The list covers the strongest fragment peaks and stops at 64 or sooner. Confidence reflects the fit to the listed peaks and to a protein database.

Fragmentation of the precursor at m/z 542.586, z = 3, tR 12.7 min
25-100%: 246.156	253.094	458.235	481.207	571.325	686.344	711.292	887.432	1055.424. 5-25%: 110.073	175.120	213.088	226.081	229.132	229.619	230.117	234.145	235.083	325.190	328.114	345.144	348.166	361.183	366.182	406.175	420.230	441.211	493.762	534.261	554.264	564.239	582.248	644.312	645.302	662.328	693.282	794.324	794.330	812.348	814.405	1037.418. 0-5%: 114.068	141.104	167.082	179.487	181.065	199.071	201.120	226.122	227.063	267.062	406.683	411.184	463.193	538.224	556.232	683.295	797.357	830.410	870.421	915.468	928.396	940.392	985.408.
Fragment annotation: 246.156 y2, 458.235 y4, 686.344 y6, 253.094 b2, 711.292 b6, 1055.424 b9, 481.207 b4, 571.325 y5, 564.239 b5-H2O, 348.166 b3-H2O, 110.073 H immonium, 582.248 b5, 441.211 y4-NH3, 175.120 y1, 235.083 b2-H2O, 693.282 b6-H2O, 213.088 int(PD), 814.405 y7, 229.132 y2-NH3, 361.183 y3, 812.348 b7, 1037.418 b9-H2O, 229.619 y4++, 366.182 b3, 794.330 b7-H2O, 406.683 b7++, 463.193 b4-H2O, 915.468 y8, 683.295 a6, 940.392 b8
Best candidate: HDIDTETQDIPDAR
Probability correct: 0.99
Monoisotopic mass: 1624.7329 Da
Share of listed intensity explained: 72%
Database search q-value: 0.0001
Order taken from the database: H1-D2

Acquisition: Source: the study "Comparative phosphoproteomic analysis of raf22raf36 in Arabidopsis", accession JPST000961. The sample was prepared from Arabidopsis thaliana. Phosphopeptide-enriched protein digests from Arabidopsis plants analysed by LC-MS/MS on a TripleTOF 5600. Digest: trypsin. The instrument was TripleTOF 5600.